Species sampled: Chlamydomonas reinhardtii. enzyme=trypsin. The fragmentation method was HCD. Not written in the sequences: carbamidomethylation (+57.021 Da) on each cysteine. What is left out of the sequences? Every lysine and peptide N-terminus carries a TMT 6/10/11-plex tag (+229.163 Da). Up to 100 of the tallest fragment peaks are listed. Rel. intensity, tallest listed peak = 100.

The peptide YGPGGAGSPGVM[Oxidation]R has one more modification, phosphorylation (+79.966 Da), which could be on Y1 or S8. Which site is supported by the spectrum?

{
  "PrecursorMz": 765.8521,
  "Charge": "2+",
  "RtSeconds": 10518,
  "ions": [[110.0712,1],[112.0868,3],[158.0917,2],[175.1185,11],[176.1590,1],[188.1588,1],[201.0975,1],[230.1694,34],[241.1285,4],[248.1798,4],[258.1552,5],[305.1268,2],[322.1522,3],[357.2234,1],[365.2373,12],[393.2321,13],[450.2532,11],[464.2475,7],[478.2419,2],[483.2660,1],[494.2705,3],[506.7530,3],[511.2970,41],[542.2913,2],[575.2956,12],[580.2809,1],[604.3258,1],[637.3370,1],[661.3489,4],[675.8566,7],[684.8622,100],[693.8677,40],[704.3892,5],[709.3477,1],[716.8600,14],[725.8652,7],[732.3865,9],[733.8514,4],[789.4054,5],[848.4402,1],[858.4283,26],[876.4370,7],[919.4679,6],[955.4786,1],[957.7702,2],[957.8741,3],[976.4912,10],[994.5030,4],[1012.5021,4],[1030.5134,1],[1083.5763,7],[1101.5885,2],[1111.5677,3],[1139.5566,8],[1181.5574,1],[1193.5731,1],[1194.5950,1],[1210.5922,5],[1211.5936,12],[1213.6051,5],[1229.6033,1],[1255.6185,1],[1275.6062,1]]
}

YGPGGAGS[Phospho]PGVM[Oxidation]R, modified at S8. For b1+ at 393.2321, b2+ at 450.2532 and b6+ at 732.3865, S8 gives a match and placement on Y1 gives none.

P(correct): 0.99
Fragment ions:
- Imm-R-NH3, 112.0868
- y1-NH3+, 158.0917
- y1+, 175.1185
- intact tag, 230.1694
- y2-CH4SO+, 258.1552
- y2-NH3+, 305.1268
- y2+, 322.1522
- y3-CH4SO+, 357.2234
- a1+, 365.2373
- b1+, 393.2321
- b2+, 450.2532
- y4+, 478.2419
- y5-CH4SO+, 511.2970
- y5+, 575.2956
- b4+, 604.3258
- b5+, 661.3489
- a6+, 704.3892
- parent-H3PO4++, 716.8600
- b6+, 732.3865
- parent-CH4SO++, 733.8514
- b7+, 789.4054
- b8-H3PO4+, 858.4283
- b9-H3PO4+, 955.4786
- b10-H3PO4+, 1012.5021
- b11-H3PO4+, 1111.5677